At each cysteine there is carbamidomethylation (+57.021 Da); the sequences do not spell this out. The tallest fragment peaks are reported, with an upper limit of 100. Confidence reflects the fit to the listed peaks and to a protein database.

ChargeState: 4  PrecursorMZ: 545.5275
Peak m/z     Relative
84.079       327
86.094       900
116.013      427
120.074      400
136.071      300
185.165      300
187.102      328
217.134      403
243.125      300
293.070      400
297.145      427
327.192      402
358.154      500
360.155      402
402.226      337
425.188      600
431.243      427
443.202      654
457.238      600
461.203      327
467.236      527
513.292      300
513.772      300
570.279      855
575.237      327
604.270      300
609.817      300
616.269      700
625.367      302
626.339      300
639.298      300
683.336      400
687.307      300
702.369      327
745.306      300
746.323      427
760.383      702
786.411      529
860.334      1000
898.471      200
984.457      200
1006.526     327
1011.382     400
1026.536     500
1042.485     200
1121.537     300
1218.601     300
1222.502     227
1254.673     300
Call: IEDVLPFFPDFVTIDHFK
Confidence: fairly high
Modified residues: none
Chemical formula: C107H151N21O28
Mass error: -10.5 ppm
Explained intensity: 25%
Bond coverage: 8 of 17
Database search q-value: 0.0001
Precursor neutral mass: 2178.081 Da
Residues whose order the peaks leave open: I1-D3, L5-F7, F11-V12, T13-D15, H16-K18
Peak assignments: 84.079 is immonium K-NH3, 86.094 is immonium L/I, 358.154 is b3, 431.243 is y3, 457.238 is b4, 609.817 is y10++, 683.336 is y11++, 760.383 is y6, 1006.526 is y8, 1121.537 is y9, 1218.601 is y10

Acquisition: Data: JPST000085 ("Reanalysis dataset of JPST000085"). The sample was taken from Homo sapiens. Experimental condition: strain: 585A1 induced pluripotent stem cell line; material: cells. The digest was prepared with trypsin. Instrument for these spectra: TripleTOF 5600.